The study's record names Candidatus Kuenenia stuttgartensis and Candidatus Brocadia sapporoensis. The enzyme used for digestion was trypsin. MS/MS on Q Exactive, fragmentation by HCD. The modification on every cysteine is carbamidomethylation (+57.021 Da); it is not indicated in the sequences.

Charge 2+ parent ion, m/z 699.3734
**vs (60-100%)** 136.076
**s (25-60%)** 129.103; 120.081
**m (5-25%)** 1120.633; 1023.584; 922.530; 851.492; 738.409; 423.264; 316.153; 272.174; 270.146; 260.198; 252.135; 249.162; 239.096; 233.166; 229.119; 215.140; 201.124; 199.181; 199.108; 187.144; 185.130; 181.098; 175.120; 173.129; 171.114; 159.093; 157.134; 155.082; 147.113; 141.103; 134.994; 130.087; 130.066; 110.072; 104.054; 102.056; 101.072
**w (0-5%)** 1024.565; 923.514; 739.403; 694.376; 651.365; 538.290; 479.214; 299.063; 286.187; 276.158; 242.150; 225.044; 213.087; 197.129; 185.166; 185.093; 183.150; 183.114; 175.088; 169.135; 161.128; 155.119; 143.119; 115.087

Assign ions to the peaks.
129.103 = y1-H2O; 130.087 = y1-NH3; 136.076 = immonium Y; 147.113 = y1; 252.135 = int PTA-H2O; 260.198 = y2; 270.146 = int PTA; 316.153 = int SLD; 423.264 = y3; 479.214 = int SLDY; 538.290 = y4; 738.409 = y6; 851.492 = y7; 922.530 = y8; 1023.584 = y9; 1120.633 = y10

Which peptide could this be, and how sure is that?
1. GGYPTALSLDYIK (99%)

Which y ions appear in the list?
y1, y2, y3, y4, y6, y7, y8, y9 and y10.